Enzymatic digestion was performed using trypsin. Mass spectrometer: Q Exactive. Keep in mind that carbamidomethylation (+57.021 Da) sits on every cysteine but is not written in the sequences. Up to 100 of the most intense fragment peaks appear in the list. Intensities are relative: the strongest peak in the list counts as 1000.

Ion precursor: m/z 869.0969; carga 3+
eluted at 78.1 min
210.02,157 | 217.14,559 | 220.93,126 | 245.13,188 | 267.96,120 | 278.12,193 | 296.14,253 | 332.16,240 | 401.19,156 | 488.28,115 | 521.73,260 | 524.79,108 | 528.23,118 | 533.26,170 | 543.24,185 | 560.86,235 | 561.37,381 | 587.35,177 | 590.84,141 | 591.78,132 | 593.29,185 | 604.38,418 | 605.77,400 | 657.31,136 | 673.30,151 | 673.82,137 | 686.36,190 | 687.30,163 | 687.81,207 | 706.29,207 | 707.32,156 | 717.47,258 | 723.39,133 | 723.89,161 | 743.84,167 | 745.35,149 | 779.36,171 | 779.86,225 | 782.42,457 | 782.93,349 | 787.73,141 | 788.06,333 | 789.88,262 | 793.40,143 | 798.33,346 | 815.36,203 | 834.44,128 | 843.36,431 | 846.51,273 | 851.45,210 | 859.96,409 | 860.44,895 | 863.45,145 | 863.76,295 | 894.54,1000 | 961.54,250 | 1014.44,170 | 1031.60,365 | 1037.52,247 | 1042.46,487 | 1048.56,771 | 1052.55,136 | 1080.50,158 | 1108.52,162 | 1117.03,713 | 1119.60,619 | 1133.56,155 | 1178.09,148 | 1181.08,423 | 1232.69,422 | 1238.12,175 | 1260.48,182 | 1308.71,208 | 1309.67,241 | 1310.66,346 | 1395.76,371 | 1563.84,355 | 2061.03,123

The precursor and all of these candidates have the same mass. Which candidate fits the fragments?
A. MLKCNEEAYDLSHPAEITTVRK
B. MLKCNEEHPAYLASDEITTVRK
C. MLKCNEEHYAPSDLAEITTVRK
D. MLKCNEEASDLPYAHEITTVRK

B fits best. b and y ions matched to peaks: 7 for A, 19 for B, 13 for C and 7 for D.

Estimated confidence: 0.99
What each peak is:
  604.38 y5
  717.47 y6
  846.51 y7
  961.54 y8
  1048.56 y9
  524.79 y9 2+
  1119.60 y10
  1232.69 y11
  1395.76 y12
  1563.84 y14
  782.42 y14 2+
  1117.03 y19 2+
  1181.08 y20 2+
  245.13 b2
  533.26 b4
  521.73 b8 2+
  605.77 b10 2+
  743.84 b12 2+
  779.36 b13 2+
  587.35 y5-NH3
  1108.52 y19-NH3 2+
  217.14 a2
  332.16 PAY internal
  779.86 b13 2+ isotope